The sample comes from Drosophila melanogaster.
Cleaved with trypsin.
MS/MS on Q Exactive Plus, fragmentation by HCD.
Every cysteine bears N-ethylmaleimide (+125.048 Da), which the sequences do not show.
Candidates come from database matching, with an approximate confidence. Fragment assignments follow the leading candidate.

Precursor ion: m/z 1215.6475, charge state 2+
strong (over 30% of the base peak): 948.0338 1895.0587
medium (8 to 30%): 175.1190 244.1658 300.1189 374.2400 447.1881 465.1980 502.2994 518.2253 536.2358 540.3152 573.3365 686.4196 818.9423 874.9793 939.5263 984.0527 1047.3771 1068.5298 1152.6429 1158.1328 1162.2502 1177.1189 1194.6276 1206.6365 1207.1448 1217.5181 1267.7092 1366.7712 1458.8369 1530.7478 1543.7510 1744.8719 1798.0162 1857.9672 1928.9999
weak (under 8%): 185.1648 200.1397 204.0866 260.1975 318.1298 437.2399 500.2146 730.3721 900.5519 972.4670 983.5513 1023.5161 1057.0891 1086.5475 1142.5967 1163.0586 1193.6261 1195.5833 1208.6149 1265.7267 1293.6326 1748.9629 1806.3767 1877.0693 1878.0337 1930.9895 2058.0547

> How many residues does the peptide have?
22 residues long.

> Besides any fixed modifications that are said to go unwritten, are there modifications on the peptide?
No, nothing to report.

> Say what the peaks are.
260.20 y2 | 300.12 b3-H2O | 318.13 b3 | 374.24 y3 | 437.24 int PPLE | 447.19 b4-H2O | 465.20 b4 | 502.30 y4 | 518.23 b5-H2O | 536.24 b5 | 573.34 y5 | 686.42 y6 | 900.55 y8 | 939.53 y17-NH3 2+ | 948.03 y17 2+ | 972.47 b9 | 983.55 y18 2+ | 984.05 y18 2+ isotope | 1057.09 y19 2+ | 1142.60 b21 2+ | 1158.13 y21 2+ | 1206.64 p-H2O 2+ | 1207.14 p-NH3 2+ | 1458.84 y13 | 1530.75 b14 | 1744.87 b16 | 1798.02 y16 | 1857.97 b17 | 1878.03 y17-NH3 | 1895.06 y17 | 1929.00 b18

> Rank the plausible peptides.
DTTFAPPLESTVRDTILAQNLK
Conf.: 99%

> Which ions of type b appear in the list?
b3, b4, b5, b9, b14, b16, b17, b18 and b21.

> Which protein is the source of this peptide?
Structural maintenance of chromosomes protein (glu, Q9U6I2), residues 1353 to 1374.

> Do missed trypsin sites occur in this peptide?
The sequence shows 1: after R13.